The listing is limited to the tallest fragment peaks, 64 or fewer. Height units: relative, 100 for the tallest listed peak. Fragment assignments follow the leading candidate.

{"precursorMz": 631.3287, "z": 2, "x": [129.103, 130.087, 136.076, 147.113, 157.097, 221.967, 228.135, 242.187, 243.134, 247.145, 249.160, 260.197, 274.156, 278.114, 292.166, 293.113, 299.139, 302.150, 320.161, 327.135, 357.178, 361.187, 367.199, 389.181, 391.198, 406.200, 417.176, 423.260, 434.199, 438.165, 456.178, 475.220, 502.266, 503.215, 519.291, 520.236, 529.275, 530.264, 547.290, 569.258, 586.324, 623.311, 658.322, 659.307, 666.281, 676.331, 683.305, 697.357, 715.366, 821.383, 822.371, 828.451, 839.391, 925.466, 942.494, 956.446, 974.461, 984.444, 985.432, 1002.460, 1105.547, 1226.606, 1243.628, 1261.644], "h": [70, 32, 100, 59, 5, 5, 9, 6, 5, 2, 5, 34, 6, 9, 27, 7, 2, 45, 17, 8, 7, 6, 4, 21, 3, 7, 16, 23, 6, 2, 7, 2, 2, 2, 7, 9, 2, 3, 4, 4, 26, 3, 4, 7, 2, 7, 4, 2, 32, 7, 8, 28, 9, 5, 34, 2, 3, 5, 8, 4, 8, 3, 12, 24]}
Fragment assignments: 147.113 y1 +K, 260.197 y2 +L, 423.260 y3 +Y, 586.324 y4 +Y, 715.366 y5 +E, 828.451 y6 +L, 942.494 y7 +N, 1105.547 y8 +Y, 157.097 b1 +[Formyl]-K, 320.161 b2 +Y, 434.199 b3 +N, 547.290 b4 +L, 676.331 b5 +E, 839.391 b6 +Y, 1002.460 b7 +Y, 130.087 y1-NH3, 242.187 y2-H2O, 697.357 y5-H2O, 925.466 y7-NH3, 302.150 b2-H2O, 417.176 b3-NH3, 529.275 b4-H2O, 530.264 b4-NH3, 658.322 b5-H2O, 659.307 b5-NH3, 821.383 b6-H2O, 822.371 b6-NH3, 984.444 b7-H2O, 985.432 b7-NH3, 129.103 a1, 292.166 a2, 519.291 a4, 974.461 a7, 1261.644 precursor, 228.135 internal NL, 243.134 internal LE, 278.114 internal YN, 293.113 internal EY, 299.139 internal YY-CO, 327.135 internal YY, 357.178 internal NLE, 391.198 internal YNL, 406.200 internal LEY, 438.165 internal EYY-H2O, 456.178 internal EYY, 569.258 internal LEYY, 136.076 immonium Y
Rank 1: [Formyl]-KYNLEYYLK
ID confidence: 90%
Theoretical neutral mass: 1260.6390 Da
Precursor mass error: +3.0 ppm
Bond coverage: 8 of 8
Protein match: Pyruvate carboxylase (SMACR_05967, A0A8S8ZUM7)
Residues: 689-697
Order not fixed by the main ion series: none

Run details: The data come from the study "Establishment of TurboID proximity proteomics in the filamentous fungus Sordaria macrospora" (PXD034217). The specimen is from Sordaria macrospora. The sample: material: mycelium; medium: Sordaria Westergaard's medium with 50 nM biotin and 40 mg/L arginine; time: 4 days growth; treatment: biotin boost 10 µM, 30 min; extract: biotin affinity purification (Strep-Tactin). Digestion protease: trypsin. The experiment used Q Exactive HF as its mass spectrometer. Fragment peaks have been charge-reduced to 1+ wherever their charge could be determined.